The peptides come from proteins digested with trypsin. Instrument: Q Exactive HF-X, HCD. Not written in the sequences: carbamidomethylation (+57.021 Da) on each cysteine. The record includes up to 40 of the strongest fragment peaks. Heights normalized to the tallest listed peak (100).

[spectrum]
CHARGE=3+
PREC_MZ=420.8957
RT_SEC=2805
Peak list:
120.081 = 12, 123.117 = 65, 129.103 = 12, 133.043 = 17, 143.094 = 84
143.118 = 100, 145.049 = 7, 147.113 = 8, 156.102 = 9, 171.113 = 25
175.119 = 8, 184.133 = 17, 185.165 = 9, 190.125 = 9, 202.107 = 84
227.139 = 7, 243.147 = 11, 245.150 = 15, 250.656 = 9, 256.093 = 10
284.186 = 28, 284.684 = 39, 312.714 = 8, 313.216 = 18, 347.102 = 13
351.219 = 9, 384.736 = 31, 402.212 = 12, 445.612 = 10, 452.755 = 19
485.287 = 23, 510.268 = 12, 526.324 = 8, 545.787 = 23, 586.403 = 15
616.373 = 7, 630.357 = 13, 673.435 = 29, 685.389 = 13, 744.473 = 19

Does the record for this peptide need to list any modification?
No, nothing to report.

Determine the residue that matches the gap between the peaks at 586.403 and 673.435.
The residue mass of serine (S) is 87.032, which matches the gap of 87.032.

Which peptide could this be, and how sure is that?
GLADCASGILRK - almost certain

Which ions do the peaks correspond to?
a2 = 143.12, y6 = 673.44, b2 = 171.11, y10^2 = 545.79, y8^2 = 452.76, y7 = 744.47, C(cam) immonium = 133.04, y5 = 586.40, internal ADC = 347.10, y9^2 = 510.27, y1-H2O = 129.10, y1 = 147.11